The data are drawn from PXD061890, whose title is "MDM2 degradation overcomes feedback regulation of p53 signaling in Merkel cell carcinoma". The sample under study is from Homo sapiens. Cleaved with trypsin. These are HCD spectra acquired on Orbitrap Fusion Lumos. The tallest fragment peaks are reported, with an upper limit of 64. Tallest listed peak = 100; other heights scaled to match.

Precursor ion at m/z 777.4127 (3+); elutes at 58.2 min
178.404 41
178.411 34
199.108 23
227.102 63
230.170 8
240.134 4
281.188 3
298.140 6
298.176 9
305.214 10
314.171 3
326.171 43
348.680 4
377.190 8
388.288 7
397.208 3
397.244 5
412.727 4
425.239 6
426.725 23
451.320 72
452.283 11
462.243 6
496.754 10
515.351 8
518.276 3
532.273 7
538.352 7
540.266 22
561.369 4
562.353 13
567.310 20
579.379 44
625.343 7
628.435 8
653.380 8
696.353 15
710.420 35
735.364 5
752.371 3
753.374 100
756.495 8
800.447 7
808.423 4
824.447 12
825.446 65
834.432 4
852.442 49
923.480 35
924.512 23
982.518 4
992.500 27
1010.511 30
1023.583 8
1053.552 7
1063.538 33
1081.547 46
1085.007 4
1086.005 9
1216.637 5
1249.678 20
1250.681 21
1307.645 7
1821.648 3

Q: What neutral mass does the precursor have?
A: It is 2329.216 Da, since (m/z − 1.00728) × 3 gives that value.

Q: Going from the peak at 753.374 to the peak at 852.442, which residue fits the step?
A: The peaks are 99.068 apart, matching valine (V) with residue mass 99.068.

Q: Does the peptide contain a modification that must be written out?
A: Affirmative: a TMTpro tag on the N-terminus and a TMTpro tag on K16.

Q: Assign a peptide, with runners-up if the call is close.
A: (+304.21)-FDEGVASAPEVVDMQK(+304.21)
Certainty: high
Next best: none

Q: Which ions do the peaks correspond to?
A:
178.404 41 none
178.411 34 none
199.108 23 internal-PE-CO
227.102 63 internal-PE
230.170 8 none
240.134 4 none
281.188 3 none
298.140 6 internal-APE
298.176 9 none
305.214 10 tag ion
314.171 3 internal-VVD
326.171 43 internal-PEV
348.680 4 none
377.190 8 none
388.288 7 none
397.208 3 internal-APEV
397.244 5 none
412.727 4 none
425.239 6 internal-PEVV
426.725 23 none
451.320 72 y1
452.283 11 b1
462.243 6 none
496.754 10 none
515.351 8 none
518.276 3 none
532.273 7 none
538.352 7 none
540.266 22 internal-PEVVD
561.369 4 y2-H2O
562.353 13 y2-NH3
567.310 20 b2
579.379 44 y2
625.343 7 y8^2
628.435 8 none
653.380 8 none
696.353 15 b3
710.420 35 y3
735.364 5 b4-H2O
752.371 3 none
753.374 100 b4
756.495 8 none
800.447 7 none
808.423 4 y4-NH3
824.447 12 a5
825.446 65 y4
834.432 4 b5-H2O
852.442 49 b5
923.480 35 b6
924.512 23 y5
982.518 4 a7
992.500 27 b7-H2O
1010.511 30 b7
1023.583 8 y6
1053.552 7 a8
1063.538 33 b8-H2O
1081.547 46 b8
1085.007 4 none
1086.005 9 none
1216.637 5 none
1249.678 20 y8
1250.681 21 y8 M+1
1307.645 7 b10
1821.648 3 none

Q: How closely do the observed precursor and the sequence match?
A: Using the theoretical m/z of 777.4113, one obtains an error of +1.8 ppm.

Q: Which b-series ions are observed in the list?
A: b1, b2, b3, b4, b5, b6, b7, b8 and b10.